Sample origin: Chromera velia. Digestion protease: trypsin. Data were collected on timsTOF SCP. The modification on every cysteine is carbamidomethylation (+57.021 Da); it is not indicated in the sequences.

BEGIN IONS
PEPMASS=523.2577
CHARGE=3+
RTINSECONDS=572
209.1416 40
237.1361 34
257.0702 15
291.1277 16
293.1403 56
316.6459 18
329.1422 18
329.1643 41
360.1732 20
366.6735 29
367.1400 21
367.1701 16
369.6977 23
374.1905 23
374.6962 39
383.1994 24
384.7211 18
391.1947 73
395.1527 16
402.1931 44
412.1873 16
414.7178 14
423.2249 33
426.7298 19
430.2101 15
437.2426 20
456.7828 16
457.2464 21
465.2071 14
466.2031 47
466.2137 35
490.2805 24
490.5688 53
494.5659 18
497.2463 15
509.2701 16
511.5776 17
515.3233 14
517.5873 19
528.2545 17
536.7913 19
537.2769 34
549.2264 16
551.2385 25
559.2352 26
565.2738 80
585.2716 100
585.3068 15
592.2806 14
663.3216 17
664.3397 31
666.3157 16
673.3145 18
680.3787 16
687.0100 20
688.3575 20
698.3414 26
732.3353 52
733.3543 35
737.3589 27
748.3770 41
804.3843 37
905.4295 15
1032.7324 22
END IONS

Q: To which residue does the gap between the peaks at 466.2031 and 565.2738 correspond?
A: The spacing of 99.0707 matches valine (V), whose residue mass is 99.0684.

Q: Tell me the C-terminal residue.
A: Arginine, i.e. R.

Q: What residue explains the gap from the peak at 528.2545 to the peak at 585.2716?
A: Peak-to-peak difference 57.0171; matches glycine (G), residue mass 57.0215.

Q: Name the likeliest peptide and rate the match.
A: VHNDVVTAFGHSER (confidence 99%)

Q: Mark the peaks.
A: 391.1947 y3+, 528.2545 y4+, 585.2716 y5+, 293.1403 y5++, 732.3353 y6+, 366.6735 y6++, 402.1931 y7++, 666.3157 y12++, 237.1361 b2+, 466.2031 b4+, 565.2738 b5+, 664.3397 b6+, 383.1994 b7++, 374.1905 b7-H2O++, 209.1416 a2+, 537.2769 a5+, 517.5873 p-NH3+++

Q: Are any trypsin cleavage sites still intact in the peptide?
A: The peptide contains none.

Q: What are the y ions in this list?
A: y3, y4, y5, y6, y7 and y12.